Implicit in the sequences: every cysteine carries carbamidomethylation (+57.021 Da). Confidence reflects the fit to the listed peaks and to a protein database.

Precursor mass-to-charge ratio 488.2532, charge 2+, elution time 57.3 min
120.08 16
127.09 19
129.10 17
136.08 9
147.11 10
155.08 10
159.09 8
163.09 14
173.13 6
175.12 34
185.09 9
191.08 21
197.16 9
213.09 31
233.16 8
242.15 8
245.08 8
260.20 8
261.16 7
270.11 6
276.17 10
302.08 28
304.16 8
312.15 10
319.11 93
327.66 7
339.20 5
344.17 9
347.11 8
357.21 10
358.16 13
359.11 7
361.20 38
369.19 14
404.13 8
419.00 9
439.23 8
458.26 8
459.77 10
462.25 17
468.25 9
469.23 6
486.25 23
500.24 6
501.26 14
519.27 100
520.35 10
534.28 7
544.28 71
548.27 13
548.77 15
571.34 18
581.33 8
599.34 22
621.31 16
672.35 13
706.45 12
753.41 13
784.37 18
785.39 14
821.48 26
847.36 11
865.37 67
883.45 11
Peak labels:
y1	175.12
y5	544.28
y6	672.35
b1	191.08
b2	304.16
a1	163.09
a2	276.17
imm(F)	120.08
Sequence: (carb)-FLQPGSQR, fairly confident, 90%
Mods: carbamylation on the N-terminus
Intensity explained: 17%
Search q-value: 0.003
Precursor neutral mass: 974.492 Da
Order taken from the database: P4-Q7

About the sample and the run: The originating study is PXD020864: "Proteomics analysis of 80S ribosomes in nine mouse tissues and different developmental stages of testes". The sample was sourced from Mus musculus. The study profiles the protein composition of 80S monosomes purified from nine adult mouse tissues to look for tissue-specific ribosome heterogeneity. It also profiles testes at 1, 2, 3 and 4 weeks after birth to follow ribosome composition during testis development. Conditions of this sample: material: liver; time: adult; extract: 80S ribosome (monosome) proteins. Peptides were generated by digestion with trypsin. Instrument used: Orbitrap Fusion Lumos. Fragmentation used: HCD.